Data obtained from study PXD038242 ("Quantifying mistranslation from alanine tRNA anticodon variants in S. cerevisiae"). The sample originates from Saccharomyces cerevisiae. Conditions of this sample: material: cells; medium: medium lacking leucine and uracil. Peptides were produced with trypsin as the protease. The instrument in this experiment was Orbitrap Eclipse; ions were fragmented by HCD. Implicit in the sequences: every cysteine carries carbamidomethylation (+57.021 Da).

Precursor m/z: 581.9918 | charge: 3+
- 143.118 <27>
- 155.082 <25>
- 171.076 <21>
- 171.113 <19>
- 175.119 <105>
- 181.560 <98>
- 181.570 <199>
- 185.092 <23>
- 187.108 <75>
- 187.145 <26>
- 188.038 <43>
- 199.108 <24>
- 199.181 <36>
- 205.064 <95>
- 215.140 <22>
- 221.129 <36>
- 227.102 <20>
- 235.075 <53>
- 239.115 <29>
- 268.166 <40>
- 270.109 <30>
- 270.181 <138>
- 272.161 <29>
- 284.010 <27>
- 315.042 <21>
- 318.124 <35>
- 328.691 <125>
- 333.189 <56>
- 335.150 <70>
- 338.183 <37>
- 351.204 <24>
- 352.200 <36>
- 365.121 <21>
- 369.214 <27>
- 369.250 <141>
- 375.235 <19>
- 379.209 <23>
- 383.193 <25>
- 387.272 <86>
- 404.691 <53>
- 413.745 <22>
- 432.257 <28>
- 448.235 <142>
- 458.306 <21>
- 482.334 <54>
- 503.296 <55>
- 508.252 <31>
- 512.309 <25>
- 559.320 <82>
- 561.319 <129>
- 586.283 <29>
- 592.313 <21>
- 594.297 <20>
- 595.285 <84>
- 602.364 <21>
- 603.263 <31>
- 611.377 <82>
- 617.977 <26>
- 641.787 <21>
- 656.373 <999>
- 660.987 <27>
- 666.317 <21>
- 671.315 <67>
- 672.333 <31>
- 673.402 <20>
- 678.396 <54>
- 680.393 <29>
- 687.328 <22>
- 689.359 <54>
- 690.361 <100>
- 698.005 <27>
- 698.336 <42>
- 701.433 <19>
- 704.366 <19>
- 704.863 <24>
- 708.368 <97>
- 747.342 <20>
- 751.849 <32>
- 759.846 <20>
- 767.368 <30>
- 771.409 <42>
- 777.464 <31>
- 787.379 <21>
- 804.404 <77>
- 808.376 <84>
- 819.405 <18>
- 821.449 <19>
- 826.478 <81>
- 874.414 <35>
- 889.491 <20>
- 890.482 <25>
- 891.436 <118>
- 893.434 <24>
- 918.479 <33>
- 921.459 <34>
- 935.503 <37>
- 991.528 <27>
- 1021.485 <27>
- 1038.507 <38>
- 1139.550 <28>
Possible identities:
#1 VK(+42.01)VIECFK(+42.01)PGDIVR - 85%
Modified residues: acetylation on K2 and acetylation on K8
Matched intensity: 38%
Bonds covered: 10 of 13
Neutral mass: 1742.954 Da
Peak annotations: 175.119 -> y1 | 387.272 -> y3 | 559.320 -> y5 | 656.373 -> y6 | 328.691 -> y6++ | 826.478 -> y7 | 413.745 -> y7++ | 270.181 -> b2 | 369.250 -> b3 | 482.334 -> b4 | 611.377 -> b5 | 771.409 -> b6 | 918.479 -> b7 | 890.482 -> a7 | 270.109 -> internal PGD | 383.193 -> internal PGDI | 512.309 -> internal K(+42.01)VIE | 143.118 -> immonium K(ac)